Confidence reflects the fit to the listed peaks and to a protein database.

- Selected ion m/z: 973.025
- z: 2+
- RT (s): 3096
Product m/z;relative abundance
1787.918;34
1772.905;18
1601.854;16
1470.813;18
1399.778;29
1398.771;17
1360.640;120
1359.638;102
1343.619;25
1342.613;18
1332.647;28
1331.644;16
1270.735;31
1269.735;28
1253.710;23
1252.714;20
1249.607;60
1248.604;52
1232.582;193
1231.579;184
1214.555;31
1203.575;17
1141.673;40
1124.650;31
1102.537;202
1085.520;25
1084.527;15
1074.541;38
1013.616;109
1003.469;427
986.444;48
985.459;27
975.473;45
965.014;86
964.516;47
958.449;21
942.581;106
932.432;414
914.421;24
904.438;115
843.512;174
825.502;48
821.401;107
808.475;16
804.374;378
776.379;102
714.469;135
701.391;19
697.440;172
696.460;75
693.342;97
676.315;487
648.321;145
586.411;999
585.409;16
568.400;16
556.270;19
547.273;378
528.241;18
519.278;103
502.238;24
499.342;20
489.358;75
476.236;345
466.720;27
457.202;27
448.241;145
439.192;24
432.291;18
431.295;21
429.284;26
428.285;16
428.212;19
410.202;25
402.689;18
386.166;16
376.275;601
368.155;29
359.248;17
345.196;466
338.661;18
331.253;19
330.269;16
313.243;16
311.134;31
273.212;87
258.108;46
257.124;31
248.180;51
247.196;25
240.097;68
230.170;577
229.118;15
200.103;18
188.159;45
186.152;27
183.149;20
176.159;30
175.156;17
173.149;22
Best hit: (tmt)-DMAEQQAVEQPLK(tmt), 0.99
Monoisotopic mass: 1944.0392 Da; Backbone bonds with an ion: 12 of 12; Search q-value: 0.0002; Stretches of unproven order: none
Fragment matches:
586.41: y3+
376.28: y1+
230.17: whole tag
676.32: b4+
345.20: b1+
1003.47: b7+
932.43: b6+
547.27: b3+
804.37: b5+
476.24: b2+
1102.54: b8+
1232.58: b9+ isotope
1231.58: b9+
843.51: y5+
697.44: y4-NH3+
448.24: a2+
648.32: a4+
714.47: y4+
1360.64: b10+ isotope
904.44: a6+
1013.62: y7+
942.58: y6+
519.28: a3+
1359.64: b10+
776.38: a5+
965.01: p-NH3++ isotope
696.46: y4-H2O+
489.36: y2+
240.10: int EQ-H2O
825.50: y5-H2O+
986.44: b7-NH3+
964.52: p-NH3++
258.11: int EQ
975.47: a7+
1141.67: y8+
1074.54: a8+
1124.65: y8-NH3+
1214.56: b9-NH3+
1270.74: y9+ isotope
257.12: int QQ
368.16: int EQQ-H2O
1399.78: y10+ isotope
1269.74: y9+
457.20: int AEQQ
985.46: b7-H2O+
1343.62: b10-NH3+ isotope
1085.52: b8-NH3+
914.42: b6-H2O+
1253.71: y9-NH3+ isotope
1252.71: y9-NH3+
428.21: int QAVE
200.10: int QA
1342.61: b10-NH3+
1398.77: y10+
359.25: y1-NH3+
568.40: y3-H2O+
1331.64: a10+
386.17: int EQQ
1084.53: b8-H2O+
229.12: int VE

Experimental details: Derived from Drosophila melanogaster. Sample conditions: run type: fraction series; strain: w1118; material: thorax (skeletal muscle), male; mixed conditions: age 1 week and 8 weeks; fraction: 2. Peptides were produced with trypsin as the protease. Recorded with HCD fragmentation (instrument: Orbitrap Fusion).